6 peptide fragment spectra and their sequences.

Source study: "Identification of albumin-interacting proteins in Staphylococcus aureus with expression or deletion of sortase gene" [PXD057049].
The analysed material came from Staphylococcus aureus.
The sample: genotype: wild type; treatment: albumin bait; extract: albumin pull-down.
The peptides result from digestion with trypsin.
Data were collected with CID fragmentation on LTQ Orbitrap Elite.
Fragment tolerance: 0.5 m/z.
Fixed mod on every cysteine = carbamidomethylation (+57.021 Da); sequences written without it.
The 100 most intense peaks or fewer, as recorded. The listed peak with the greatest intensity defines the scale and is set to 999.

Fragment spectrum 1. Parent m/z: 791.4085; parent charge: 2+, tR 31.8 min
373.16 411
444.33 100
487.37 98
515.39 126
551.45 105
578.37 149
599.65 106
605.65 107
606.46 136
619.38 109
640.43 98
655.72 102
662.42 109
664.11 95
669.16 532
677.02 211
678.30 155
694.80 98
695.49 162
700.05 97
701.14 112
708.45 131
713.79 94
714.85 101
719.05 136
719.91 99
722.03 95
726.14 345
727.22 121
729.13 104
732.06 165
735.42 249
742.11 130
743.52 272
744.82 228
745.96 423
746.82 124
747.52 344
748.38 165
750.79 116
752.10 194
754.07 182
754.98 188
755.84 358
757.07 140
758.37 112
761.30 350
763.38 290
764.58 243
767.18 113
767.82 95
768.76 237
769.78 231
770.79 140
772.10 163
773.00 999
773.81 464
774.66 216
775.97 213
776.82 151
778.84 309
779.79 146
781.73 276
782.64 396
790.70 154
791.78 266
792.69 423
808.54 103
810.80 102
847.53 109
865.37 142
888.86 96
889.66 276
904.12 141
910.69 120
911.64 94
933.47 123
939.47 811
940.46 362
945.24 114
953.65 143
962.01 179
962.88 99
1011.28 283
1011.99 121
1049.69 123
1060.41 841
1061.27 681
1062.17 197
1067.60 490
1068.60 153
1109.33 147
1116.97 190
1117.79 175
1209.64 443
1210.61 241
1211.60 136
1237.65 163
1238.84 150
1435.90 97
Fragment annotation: 373.16 (y3) | 444.33 (y4) | 487.37 (a5) | 515.39 (b5) | 619.38 (y12(2+)) | 669.16 (y13(2+)) | 678.30 (y6) | 726.14 (y14(2+)) | 735.42 (y7) | 782.64 (p-18(2+)) | 847.53 (b8) | 939.47 (y9) | 940.46 (y9 isotope) | 1067.60 (y10) | 1068.60 (y10 isotope) | 1209.64 (b12) | 1210.61 (b12 isotope) | 1237.65 (y12) | 1238.84 (y12 isotope)
Peptide call: MNVGIKGFGAYAPEK - secure, 99%

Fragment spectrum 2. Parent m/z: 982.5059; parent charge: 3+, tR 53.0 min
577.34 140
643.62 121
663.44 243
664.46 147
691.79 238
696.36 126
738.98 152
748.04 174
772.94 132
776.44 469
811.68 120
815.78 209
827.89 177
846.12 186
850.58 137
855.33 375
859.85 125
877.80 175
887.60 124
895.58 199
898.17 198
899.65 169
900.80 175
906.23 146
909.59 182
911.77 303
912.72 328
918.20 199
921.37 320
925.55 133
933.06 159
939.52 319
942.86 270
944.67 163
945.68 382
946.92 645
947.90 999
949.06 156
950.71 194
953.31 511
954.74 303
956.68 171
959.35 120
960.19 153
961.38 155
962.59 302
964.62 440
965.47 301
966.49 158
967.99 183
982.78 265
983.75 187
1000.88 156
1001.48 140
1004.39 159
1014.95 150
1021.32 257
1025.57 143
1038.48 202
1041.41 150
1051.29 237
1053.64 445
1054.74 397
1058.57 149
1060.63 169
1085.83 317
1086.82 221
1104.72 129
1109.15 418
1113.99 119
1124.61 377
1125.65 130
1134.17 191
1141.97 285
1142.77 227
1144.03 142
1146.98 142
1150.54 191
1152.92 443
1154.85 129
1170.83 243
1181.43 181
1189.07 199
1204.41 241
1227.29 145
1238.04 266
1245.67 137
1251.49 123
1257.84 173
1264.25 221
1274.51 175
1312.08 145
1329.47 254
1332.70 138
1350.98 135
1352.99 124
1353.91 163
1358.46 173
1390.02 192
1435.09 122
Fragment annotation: 663.44 (y6) | 748.04 (b14(2+)) | 776.44 (y7) | 855.33 (b16(2+)) | 911.77 (b17(2+)) | 939.52 (y8) | 946.92 (b18(2+)) | 1004.39 (b19(2+)) | 1053.64 (y9) | 1085.83 (b20(2+)) | 1124.61 (y10) | 1125.65 (y10 isotope) | 1152.92 (y21(2+)) | 1329.47 (b24(2+))
Peptide call: GKTLIENAAKEPEIVDLANYINEMGGR - secure, 99%

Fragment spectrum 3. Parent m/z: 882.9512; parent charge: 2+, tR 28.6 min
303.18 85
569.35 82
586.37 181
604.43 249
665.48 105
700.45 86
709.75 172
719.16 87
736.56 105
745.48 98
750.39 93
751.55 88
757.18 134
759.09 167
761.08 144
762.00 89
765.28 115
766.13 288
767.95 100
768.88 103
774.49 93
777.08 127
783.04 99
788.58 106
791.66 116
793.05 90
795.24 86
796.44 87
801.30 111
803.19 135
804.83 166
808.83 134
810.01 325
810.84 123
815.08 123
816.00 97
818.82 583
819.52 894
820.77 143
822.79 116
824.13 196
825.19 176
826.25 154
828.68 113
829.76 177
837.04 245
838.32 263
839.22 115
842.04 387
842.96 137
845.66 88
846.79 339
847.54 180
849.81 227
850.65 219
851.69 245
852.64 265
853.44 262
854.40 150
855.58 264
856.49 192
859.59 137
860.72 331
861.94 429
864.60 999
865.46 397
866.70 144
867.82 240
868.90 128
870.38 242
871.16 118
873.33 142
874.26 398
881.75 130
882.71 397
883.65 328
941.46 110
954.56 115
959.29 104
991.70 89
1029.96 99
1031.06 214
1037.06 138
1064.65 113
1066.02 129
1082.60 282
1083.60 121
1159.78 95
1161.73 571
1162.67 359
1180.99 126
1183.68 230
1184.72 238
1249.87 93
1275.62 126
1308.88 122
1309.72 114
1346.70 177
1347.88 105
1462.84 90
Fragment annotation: 303.18 (y2) | 766.13 (y12(2+)) | 810.01 (b13(2+)) | 874.26 (p-18(2+)) | 1082.60 (y8) | 1083.60 (y8 isotope) | 1183.68 (y9) | 1184.72 (b10) | 1346.70 (y10) | 1347.88 (y10 isotope) | 1462.84 (b12)
Peptide call: YALAYTPEKFYDRK - secure, 99%

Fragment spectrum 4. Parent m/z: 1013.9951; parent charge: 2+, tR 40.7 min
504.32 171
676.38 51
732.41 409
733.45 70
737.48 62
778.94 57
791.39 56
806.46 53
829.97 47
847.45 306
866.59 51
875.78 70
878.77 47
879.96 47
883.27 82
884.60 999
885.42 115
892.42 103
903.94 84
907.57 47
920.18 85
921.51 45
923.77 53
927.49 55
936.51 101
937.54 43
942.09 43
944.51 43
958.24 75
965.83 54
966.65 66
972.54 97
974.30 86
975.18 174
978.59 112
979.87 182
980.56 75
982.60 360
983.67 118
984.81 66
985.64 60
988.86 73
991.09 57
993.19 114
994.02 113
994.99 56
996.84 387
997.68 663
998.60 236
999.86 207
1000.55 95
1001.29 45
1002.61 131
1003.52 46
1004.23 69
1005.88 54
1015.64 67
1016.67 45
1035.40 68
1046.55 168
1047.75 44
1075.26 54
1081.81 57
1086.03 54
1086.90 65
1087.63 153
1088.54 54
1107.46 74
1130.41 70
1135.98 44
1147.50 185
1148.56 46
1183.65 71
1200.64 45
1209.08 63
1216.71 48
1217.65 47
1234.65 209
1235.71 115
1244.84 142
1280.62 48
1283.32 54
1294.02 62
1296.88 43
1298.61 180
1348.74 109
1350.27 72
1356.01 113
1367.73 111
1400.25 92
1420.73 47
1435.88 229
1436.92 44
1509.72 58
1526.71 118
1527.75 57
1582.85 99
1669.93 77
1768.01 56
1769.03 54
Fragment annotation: 676.38 (y5) | 791.39 (y6) | 1107.46 (b10) | 1216.71 (y10-17) | 1582.85 (y13) | 1669.93 (y14)
Peptide call: M(+15.99)IPSYGESLIEDEKLMR - probable, 90%

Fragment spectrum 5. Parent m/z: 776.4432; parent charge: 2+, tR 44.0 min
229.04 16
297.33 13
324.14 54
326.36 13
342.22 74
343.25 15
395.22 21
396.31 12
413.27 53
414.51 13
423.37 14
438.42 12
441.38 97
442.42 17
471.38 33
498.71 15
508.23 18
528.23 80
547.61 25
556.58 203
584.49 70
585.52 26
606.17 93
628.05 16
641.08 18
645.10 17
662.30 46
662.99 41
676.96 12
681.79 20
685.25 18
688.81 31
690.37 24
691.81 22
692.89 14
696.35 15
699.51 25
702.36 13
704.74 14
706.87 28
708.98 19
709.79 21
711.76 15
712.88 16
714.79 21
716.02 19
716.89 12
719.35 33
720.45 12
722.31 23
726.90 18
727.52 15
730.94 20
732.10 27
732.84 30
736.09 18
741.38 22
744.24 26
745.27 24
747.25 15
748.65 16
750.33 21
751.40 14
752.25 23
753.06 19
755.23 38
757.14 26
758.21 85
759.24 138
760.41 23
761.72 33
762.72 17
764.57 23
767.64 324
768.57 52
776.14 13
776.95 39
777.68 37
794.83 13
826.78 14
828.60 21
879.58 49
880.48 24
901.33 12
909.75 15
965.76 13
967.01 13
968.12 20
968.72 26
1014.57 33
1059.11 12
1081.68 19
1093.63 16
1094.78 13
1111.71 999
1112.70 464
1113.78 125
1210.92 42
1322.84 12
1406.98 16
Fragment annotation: 342.22 (b3) | 413.27 (a4) | 441.38 (b4) | 442.42 (b4 isotope) | 471.38 (y4) | 556.58 (y9(2+)) | 584.49 (y5) | 585.52 (y5 isotope) | 606.17 (y10(2+)) | 699.51 (y6) | 767.64 (p-18(2+)) | 828.60 (y7) | 1014.57 (y8) | 1111.71 (y9) | 1112.70 (y9 isotope)
Peptide call: EVLVPWEDLPKVK - secure, 99%

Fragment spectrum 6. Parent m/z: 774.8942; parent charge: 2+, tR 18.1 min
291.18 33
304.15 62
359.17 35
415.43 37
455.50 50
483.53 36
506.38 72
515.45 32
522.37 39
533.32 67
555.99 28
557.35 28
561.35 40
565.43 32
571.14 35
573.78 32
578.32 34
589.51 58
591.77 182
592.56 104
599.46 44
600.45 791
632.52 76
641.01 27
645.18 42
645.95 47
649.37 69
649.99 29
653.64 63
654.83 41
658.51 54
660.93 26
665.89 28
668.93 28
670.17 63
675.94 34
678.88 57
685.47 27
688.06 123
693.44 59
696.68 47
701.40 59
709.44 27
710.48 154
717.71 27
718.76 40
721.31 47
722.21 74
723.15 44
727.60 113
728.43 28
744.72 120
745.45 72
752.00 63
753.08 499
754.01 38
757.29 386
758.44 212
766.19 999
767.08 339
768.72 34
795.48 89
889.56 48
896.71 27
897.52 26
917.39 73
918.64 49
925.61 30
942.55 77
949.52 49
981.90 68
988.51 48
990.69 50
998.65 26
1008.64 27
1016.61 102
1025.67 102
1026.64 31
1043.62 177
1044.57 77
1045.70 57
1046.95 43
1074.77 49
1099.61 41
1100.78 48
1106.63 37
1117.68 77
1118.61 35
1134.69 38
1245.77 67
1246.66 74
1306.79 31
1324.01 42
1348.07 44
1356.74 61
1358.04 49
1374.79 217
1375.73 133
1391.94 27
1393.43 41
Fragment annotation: 304.15 (y2) | 506.38 (b4) | 533.32 (y4) | 600.45 (y9(2+)) | 632.52 (y5) | 688.06 (b11(2+)) | 766.19 (p-18(2+)) | 795.48 (y6) | 942.55 (y7) | 998.65 (b8-18) | 1016.61 (b8) | 1025.67 (y8-18) | 1043.62 (y8) | 1044.57 (y8 isotope) | 1099.61 (b9-18) | 1117.68 (b9) | 1118.61 (b9 isotope) | 1245.77 (b10) | 1356.74 (b11-18) | 1374.79 (b11) | 1375.73 (b11 isotope)
Peptide call: YADRTFYVTKER - secure, 99%